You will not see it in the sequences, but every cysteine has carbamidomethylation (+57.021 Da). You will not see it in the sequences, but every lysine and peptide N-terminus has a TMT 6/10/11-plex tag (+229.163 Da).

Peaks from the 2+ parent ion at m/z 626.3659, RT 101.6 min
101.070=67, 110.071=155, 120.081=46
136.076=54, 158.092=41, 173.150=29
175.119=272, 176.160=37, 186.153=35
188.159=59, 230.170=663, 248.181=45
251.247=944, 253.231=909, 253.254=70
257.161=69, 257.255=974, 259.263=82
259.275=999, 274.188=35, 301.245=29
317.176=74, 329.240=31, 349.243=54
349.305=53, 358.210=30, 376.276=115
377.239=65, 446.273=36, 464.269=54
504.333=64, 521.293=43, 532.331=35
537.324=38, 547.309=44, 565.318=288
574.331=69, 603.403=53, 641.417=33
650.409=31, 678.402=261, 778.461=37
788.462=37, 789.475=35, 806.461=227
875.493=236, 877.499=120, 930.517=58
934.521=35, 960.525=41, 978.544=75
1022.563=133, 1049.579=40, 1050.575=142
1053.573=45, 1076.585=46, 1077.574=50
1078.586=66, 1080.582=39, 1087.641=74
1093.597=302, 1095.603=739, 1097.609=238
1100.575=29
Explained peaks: 175.119 = y1; 274.188 = y2; 446.273 = y4; 574.331 = y5; 788.462 = y7; 875.493 = y8; 377.239 = b1; 464.269 = b2; 565.318 = b3; 678.402 = b4; 806.461 = b5; 877.499 = b6; 978.544 = b7; 158.092 = y1-NH3; 257.161 = y2-NH3; 358.210 = y3-NH3; 547.309 = b3-H2O; 349.243 = a1; 537.324 = a3; 650.409 = a4; 778.461 = a5; 101.070 = imm(Q); 120.081 = imm(F); 230.170 = whole tag
Peptide call: FSTIQATVR [0.99]
Formula: C53[13C]4H95N14[15N]O16
Precursor mass error: -1.1 ppm
Cleavages seen: 8 of 8
Neutral mass: 1250.717 Da
Residues whose order the peaks leave open: none

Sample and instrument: Sample species: Mytilus galloprovincialis. The sample: run type: fraction series; material: gills; mixed conditions: control, solvent control (acetone) and TDCPP 10 µg/L at 7 and 28 days; extract: high pH reversed-phase peptide fraction; fraction: fraction 7. The protease here was trypsin. Instrument = LTQ Orbitrap Elite.